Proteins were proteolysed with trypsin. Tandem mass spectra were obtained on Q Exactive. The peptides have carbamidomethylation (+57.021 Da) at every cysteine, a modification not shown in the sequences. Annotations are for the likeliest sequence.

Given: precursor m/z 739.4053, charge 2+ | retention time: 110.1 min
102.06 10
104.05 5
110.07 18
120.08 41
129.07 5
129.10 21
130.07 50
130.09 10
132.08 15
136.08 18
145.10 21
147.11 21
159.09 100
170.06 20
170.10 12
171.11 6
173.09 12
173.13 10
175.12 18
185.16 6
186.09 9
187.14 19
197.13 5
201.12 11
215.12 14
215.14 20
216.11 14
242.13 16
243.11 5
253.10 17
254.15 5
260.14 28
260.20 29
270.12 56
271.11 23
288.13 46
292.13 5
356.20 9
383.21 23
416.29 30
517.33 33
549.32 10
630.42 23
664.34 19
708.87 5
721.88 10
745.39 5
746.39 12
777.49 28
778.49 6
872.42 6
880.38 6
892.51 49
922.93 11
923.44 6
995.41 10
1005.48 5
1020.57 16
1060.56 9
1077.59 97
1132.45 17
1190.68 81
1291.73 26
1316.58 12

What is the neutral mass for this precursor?
Taking the proton mass 1.00728 off the m/z and then multiplying by 2 gives 1476.796 Da.

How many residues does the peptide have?
13 residues.

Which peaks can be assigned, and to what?
ion	m/z
y1	147.11
y2	260.20
y4	416.29
y5	517.33
y6	630.42
y7	777.49
y8	892.51
y9	1020.57
y10	1077.59
y11	1190.68
y12	1291.73
b2	288.13
y1-H2O	129.10
y1-NH3	130.09
y10-NH3	1060.56
b2-H2O	270.12
b3-H2O	383.21
a2	260.14
internal-LG	171.11
internal-GQ	186.09
internal-TL-CO	187.14
internal-TL-H2O	197.13
internal-TL	215.14
immonium F	120.08
immonium W	159.09

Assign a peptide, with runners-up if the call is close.
WTLGQDFLTGVLK [confident, 99%]

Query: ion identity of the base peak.
The peak at m/z 159.09 is immonium W: the immonium ion of tryptophan.

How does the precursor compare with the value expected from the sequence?
Taking 739.4061 as the calculated m/z, the error equals -1.1 ppm.